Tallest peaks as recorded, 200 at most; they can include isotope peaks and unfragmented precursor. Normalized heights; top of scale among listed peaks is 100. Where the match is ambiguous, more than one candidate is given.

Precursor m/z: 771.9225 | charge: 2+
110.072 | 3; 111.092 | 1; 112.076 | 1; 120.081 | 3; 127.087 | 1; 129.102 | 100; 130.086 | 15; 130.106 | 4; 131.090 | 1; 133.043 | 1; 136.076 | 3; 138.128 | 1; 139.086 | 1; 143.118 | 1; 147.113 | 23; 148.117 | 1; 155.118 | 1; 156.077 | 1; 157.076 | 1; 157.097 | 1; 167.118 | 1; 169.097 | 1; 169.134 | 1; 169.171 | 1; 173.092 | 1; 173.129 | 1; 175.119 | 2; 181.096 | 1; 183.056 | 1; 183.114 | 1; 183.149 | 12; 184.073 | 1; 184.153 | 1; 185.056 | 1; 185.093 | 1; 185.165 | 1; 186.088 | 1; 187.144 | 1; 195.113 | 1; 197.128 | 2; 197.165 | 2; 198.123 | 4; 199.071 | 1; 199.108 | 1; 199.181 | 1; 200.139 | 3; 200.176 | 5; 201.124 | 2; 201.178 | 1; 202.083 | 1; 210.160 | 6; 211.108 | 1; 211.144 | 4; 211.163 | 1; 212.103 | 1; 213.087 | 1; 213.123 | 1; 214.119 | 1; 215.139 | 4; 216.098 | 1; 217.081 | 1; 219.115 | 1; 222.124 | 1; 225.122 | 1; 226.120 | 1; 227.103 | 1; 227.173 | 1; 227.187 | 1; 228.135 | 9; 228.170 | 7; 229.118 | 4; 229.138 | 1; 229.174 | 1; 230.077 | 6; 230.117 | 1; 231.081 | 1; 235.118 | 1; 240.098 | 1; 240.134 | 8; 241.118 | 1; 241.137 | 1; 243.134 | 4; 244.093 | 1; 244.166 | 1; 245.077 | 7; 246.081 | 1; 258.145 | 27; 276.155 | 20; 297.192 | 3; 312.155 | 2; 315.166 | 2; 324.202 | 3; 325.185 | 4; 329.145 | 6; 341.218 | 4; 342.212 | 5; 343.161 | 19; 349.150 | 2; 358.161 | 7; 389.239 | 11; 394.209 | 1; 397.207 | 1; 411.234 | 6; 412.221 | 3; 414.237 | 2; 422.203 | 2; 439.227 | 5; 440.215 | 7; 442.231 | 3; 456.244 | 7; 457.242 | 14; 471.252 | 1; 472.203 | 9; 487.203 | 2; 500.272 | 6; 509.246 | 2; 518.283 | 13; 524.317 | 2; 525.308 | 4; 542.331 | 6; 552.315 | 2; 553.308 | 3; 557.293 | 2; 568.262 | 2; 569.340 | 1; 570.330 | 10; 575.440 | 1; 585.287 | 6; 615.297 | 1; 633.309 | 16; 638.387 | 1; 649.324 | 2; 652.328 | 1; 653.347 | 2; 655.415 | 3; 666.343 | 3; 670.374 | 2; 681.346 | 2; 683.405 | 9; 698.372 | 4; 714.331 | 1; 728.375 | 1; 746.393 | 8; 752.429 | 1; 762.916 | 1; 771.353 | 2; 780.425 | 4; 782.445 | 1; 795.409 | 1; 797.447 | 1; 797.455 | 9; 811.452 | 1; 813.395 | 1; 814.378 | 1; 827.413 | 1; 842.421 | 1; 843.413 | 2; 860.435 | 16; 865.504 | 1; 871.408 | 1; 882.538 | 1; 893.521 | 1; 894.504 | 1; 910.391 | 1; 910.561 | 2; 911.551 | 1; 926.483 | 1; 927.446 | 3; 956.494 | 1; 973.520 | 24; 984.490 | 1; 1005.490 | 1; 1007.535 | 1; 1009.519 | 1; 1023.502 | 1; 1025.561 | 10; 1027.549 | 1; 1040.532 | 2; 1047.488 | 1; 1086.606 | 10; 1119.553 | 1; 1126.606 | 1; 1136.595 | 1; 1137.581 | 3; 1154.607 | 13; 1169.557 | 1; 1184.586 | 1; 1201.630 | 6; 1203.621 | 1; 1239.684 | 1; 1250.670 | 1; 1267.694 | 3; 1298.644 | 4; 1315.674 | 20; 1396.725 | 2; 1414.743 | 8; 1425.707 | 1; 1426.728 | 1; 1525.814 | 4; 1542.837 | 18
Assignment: KVNDILNIDEIEK (near certain, 99%)
PTMs: none
Elemental formula: C67H115N17O24
Calculated mass: 1541.8301 Da
Share of listed intensity explained: 77%
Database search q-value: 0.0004
Residues the ladder does not order: none
Matched peaks: y1-H2O+ (129.10) | y1-NH3+ (130.09) | y1-H2O+ M+1 (130.11) | y1-NH3+ M+1 (131.09) | y1+ (147.11) | y1+ M+1 (148.12) | IL-CO internal (199.18) | LN-CO internal (200.14) | a2+ (200.18) | DI-CO internal (201.12) | a2+ M+1 (201.18) | ND-CO internal (202.08) | b2-H2O+ (210.16) | b2-NH3+ (211.14) | b2-H2O+ M+1 (211.16) | VN internal (214.12) | EI-CO internal (215.14) | DE-CO internal (217.08) | EI-H2O internal (225.12) | IL internal (227.17) | LN internal (228.14) | b2+ (228.17) | DI internal (229.12) | LN internal M+1 (229.14) | b2+ M+1 (229.17) | ND internal (230.08) | ND internal M+1 (231.08) | EI internal (243.13) | DE internal (245.08) | DE internal M+1 (246.08) | y2-H2O+ (258.15) | y2+ (276.16) | b3-H2O+ (324.20) | b3-NH3+ (325.19) | VND internal (329.15) | ILN internal (341.22) | b3+ (342.21) | NDI internal (343.16) | IDE internal (358.16) | y3+ (389.24) | y7-NH3++ (422.20) | b4-H2O+ (439.23) | b4-NH3+ (440.22) | VNDI internal (442.23) | NDIL internal (456.24) | b4+ (457.24) | NIDE internal (472.20) | DEIE internal (487.20) | y4-H2O+ (500.27) | y4+ (518.28) | a5+ (542.33) | b5-H2O+ (552.32) | b5+ (570.33) | y5-H2O+ (615.30) | y5+ (633.31) | a6+ (655.42) | b6+ (683.41) | y6-H2O+ (728.38) | y6+ (746.39) | prec-H2O++ (762.92) | b7-NH3+ (780.43) | b7+ (797.46) | y7-H2O+ (842.42) | y7-NH3+ (843.41) | y7+ (860.44) | y8-NH3+ (956.49) | y8+ (973.52) | b9+ (1025.56) | y9+ (1086.61) | a10+ (1126.61) | b10-H2O+ (1136.60) | b10-NH3+ (1137.58) | b10+ (1154.61) | y10+ (1201.63) | b11-NH3+ (1250.67) | b11+ (1267.69) | y11-NH3+ (1298.64) | y11+ (1315.67) | b12+ (1396.73) | y12+ (1414.74) | prec+ (1542.84)

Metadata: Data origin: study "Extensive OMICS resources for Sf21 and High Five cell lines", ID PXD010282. Species listed for the study: Spodoptera frugiperda and Trichoplusia ni. Recorded for this sample: strain: Sf21; material: cells; extract: tryptic peptides, high pH reversed-phase prefractionated; method: MaxQuant Andromeda peak list, HCD FTMS. The proteins were cleaved with trypsin. Peaks come from MaxQuant's processed lists, in which most multiply charged fragments are given as 1+.